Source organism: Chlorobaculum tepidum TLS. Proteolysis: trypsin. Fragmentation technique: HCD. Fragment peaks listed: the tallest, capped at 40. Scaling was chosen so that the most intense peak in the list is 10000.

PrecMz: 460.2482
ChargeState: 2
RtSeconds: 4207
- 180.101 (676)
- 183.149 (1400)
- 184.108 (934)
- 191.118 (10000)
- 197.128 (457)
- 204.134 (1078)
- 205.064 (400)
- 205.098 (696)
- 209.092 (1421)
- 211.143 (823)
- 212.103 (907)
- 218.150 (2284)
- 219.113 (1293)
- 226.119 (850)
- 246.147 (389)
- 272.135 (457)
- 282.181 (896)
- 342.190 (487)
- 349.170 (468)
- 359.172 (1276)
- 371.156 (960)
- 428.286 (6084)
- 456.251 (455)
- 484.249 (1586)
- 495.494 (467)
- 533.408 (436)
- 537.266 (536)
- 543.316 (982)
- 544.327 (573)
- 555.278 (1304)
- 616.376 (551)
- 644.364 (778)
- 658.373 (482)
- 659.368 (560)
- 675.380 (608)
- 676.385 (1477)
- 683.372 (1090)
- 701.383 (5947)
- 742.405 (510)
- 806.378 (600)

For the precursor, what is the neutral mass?
Applying (m/z − 1.00728) × 2 yields 918.482 Da.

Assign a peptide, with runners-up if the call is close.
AFGTDPIAK, probability 99%

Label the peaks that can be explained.
183.149 = int(PI-CO), 191.118 = a2, 205.098 = int(FG), 211.143 = int(PI), 218.150 = y2, 219.113 = b2, 282.181 = int(PIA), 342.190 = y7-H2O^2, 359.172 = b4-H2O, 371.156 = int(GTDP), 428.286 = y4, 543.316 = y5, 644.364 = y6, 683.372 = y7-H2O, 701.383 = y7

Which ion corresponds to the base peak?
The peak at m/z 191.118 belongs to a2, i.e. the first 2 residues (AF), charge 1+, minus CO.